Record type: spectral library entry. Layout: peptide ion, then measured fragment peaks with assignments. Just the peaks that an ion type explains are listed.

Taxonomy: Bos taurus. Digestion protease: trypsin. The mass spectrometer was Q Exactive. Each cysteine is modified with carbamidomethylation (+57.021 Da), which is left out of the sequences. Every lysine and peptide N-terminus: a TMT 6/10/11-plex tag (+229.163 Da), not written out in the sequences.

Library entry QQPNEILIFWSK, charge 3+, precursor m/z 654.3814
102.055 151 E immonium
120.081 533 F immonium
159.092 999 W immonium
199.180 84 int IL-CO
212.103 144 int PN
215.139 23 int EI-CO
227.175 65 int IL
230.170 513 intact tag
243.134 30 int EI
244.094 27 int NE
306.159 77 int FW-CO
316.685 53 y3-NH3^2+
330.234 30 a1
334.154 38 int FW
341.145 211 int PNE
358.228 171 b1
376.276 718 y1
445.298 25 y2-H2O
454.229 23 int PNEI
458.292 55 a2
463.308 903 y2
470.259 117 int NEIL
486.287 701 b2
631.381 26 y3-H2O
649.387 623 y3
697.383 161 b4
796.455 446 y4
798.435 140 a5
809.397 22 b5-NH3
826.425 911 b5
909.540 131 y5
911.517 80 a6
939.510 505 b6
1022.625 47 y6
1024.601 27 a7
1052.594 363 b7
1165.674 76 b8
Estimated probability: 99%

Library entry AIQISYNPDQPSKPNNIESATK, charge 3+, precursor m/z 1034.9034
101.071 40 Q immonium
136.075 61 Y immonium
212.103 34 int NP
213.087 27 int PD
230.170 999 intact tag
242.149 48 int IQ
273.212 126 a1
301.207 368 b1
326.146 51 int PNN
341.145 63 int PDQ
376.275 238 y1
386.298 89 a2
414.291 272 b2
477.323 123 y2
514.354 75 a3
542.349 490 b3
548.361 65 y3
627.440 66 a4
635.392 181 y4
655.433 237 b4
670.410 37 int QPSK
724.455 39 b5-H2O
742.466 179 b5
764.437 123 y5
780.464 42 y10^2+
872.505 227 y12^2+
877.523 74 y6
882.490 46 int PDQPSK
887.518 69 b6-H2O
905.529 101 b6
927.525 59 y13-H2O^2+
928.022 220 y13-NH3^2+
936.533 252 y13^2+
942.523 41 b13-NH3^2+
951.028 155 b13^2+
991.569 89 y7
1019.571 256 b7
1028.909 59 parent-H2O^3+
1029.236 158 parent-NH3^3+
1042.575 154 y15^2+
1099.600 51 y16^2+
1105.602 39 y8
1185.638 33 y9-NH3
1202.657 377 y9
1224.650 58 y18^2+
1231.654 199 b9
1359.710 90 b10
Estimated probability: 99%